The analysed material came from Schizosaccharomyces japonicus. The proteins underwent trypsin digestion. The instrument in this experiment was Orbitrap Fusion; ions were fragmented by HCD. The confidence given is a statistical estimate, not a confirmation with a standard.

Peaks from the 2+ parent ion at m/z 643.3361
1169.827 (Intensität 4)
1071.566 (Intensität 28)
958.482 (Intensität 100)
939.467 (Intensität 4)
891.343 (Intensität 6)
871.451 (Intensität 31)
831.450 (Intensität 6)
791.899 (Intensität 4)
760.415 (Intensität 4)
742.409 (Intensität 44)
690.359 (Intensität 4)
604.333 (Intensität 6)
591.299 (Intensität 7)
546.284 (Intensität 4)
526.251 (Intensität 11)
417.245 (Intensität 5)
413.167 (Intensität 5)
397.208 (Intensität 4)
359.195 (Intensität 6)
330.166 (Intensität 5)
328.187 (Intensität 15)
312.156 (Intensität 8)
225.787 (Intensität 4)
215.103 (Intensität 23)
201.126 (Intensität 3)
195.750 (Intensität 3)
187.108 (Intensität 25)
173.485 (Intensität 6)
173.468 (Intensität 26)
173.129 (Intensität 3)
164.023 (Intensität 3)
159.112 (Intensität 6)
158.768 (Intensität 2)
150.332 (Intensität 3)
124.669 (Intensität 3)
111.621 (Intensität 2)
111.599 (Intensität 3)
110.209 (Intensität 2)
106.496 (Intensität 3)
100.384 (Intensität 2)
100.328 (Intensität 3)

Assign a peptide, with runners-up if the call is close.
DVLSEVPELER
Reliability: 0.99

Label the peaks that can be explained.
y8 (958.482) | y6 (742.409) | y7 (871.451) | y9 (1071.566) | a2 (187.108) | b2 (215.103) | b3 (328.187) | b5-H2O (526.251) | int(LSE-H2O) (312.156) | int(LSE) (330.166) | y3 (417.245) | y4 (546.284) | b4-H2O (397.208)

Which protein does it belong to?
60S acidic ribosomal protein P0 (rpp0, B6K7X3), residues 65 to 75.

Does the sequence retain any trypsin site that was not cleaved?
Zero missed sites.

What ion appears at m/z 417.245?
m/z 417.245 is labelled y3, which refers to the last 3 residues (LER), charge 1+.

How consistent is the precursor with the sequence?
m/z (calc) = 643.3353; error = +1.2 ppm.